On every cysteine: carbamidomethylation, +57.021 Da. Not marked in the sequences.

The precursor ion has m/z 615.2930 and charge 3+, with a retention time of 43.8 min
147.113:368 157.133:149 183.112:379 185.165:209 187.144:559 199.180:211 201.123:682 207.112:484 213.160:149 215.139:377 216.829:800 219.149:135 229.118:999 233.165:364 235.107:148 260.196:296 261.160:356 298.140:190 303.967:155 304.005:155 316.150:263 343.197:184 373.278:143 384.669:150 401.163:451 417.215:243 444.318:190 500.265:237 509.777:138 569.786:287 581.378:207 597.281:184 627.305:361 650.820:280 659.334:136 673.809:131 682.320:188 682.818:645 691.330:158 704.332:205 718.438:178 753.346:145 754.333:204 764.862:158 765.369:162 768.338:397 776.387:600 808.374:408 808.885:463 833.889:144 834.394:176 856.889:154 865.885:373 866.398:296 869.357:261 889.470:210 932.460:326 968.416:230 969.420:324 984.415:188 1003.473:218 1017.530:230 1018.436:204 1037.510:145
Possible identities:
1) LDSFQDTGM(+15.99)DHHALLK - 99%
Molecular formula: C79H122N22O27S | Error: +0.1 ppm | Matched intensity: 42% | Cleavages seen: 13 of 15 | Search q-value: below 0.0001 | Species: Bos taurus | Measured neutral mass: 1842.857 Da
Annotated peaks:
y1 147.113
y3++ 187.144
a2 201.123
b2 229.118
y2 260.196
b3-H2O 298.140
b3 316.150
y3 373.278
y4 444.318
y10++ 569.786
y5 581.378
y11++ 627.305
y12-CH4SO++ 659.334
y12-H2O++ 682.320
y12-NH3++ 682.818
y12++ 691.330
y6 718.438
y13++ 764.862
y13++ isotope 765.369
y14++ 808.374
y15-CH4SO++ 833.889
y15-CH4SO++ isotope 834.394
y15-H2O++ 856.889
y15++ 865.885
y9 1037.510

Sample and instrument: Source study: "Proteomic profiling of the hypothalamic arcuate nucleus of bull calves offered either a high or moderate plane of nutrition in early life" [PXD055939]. Sample source (organism): Bos taurus. Digested with trypsin. Instrument = Q Exactive HF; fragmentation = HCD.